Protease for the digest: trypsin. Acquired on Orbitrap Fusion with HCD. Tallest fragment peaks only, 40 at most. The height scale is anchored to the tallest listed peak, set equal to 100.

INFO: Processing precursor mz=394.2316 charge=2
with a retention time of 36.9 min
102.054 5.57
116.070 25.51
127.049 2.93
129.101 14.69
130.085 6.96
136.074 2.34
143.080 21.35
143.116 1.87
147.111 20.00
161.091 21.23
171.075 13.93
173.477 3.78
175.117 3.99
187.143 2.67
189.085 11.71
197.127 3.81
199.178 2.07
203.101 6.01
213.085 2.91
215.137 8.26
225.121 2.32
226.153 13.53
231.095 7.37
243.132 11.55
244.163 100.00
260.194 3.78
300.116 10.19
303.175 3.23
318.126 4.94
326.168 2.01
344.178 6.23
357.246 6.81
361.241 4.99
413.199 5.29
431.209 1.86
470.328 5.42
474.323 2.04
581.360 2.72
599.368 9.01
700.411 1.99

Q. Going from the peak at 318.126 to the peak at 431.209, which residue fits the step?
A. A residue mass of 113.084, that of leucine or isoleucine (L/I), matches the observed gap of 113.083.

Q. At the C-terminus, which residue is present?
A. Lysine (K)

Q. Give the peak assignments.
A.
mz,ion
147.111,y1 +K
244.163,y2 +P
357.246,y3 +I
470.328,y4 +L
599.368,y5 +E
700.411,y6 +T
189.085,b2 +ST
318.126,b3 +E
431.209,b4 +L
129.101,y1-H2O
130.085,y1-NH3
226.153,y2-H2O
581.360,y5-H2O
171.075,b2-H2O
300.116,b3-H2O
413.199,b4-H2O
161.091,a2
203.101,int. TE-CO
213.085,int. TE-H2O
215.137,int. EL-CO
225.121,int. EL-H2O
231.095,int. TE
243.132,int. EL
326.168,int. TEL-H2O
344.178,int. TEL
102.054,imm E

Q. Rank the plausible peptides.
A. STELIPK
Estimated probability: 99%
Competing matches: none in contention

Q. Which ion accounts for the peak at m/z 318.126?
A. m/z 318.126: b3, the first 3 residues (STE), charge 1+.

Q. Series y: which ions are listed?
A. y1, y2, y3, y4, y5 and y6.